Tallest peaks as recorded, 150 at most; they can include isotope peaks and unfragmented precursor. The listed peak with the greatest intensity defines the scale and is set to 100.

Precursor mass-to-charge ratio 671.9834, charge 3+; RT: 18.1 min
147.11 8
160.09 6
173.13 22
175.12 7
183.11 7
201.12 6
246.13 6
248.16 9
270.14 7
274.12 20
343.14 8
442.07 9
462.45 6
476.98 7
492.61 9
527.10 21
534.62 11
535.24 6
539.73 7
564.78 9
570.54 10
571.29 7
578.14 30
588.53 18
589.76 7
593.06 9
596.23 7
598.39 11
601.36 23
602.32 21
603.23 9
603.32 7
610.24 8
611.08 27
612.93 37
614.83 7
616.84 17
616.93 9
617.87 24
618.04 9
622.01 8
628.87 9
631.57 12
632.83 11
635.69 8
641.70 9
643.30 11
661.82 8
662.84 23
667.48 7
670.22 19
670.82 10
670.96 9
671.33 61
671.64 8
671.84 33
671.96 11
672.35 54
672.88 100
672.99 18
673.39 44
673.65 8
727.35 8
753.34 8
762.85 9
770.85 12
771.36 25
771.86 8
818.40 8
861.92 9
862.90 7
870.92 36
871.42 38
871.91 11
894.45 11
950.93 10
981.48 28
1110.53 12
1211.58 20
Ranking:
1. LC[Carbamidomethyl]SLSNQTESSSSEKQTK 99%
PTMs: carbamidomethylation on C2
Chemical formula: C79H136N24O35S
Monoisotopic mass: 2012.9321 Da
Error: -1.8 ppm
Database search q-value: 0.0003
Protein's organism: Homo sapiens
Precursor neutral mass: 2012.928 Da
Residues whose order the peaks leave open: S3-L4, N6-Q7, S11-Q16
Annotation:
147.11 y1
246.13 a2
248.16 y2
274.12 b2
343.14 b3-H2O
727.35 y13++
770.85 y14++
818.40 y15-H2O++
861.92 y16-H2O++
870.92 y16++
871.42 y16++ M+1
894.45 y8
950.93 y17++
981.48 y9
1110.53 y10
1211.58 y11

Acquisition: The study covers Homo sapiens and Mus musculus. The study maps the composition of the excitatory synapse by proteomics of postsynaptic density (PSD) preparations from human iPSC-derived induced neurons and third-trimester fetal human cortex. It also maps the interactors of the neurodevelopmental disorder proteins CUL3 and DDX3X by immunoprecipitation from adult mouse cortex, with IgG as control. Sample conditions: strain: hiPSC-derived induced neurons; material: induced neurons; time: 3 weeks; extract: postsynaptic density fraction. Cleaved with trypsin. Acquisition details: instrument Q Exactive, fragmentation HCD.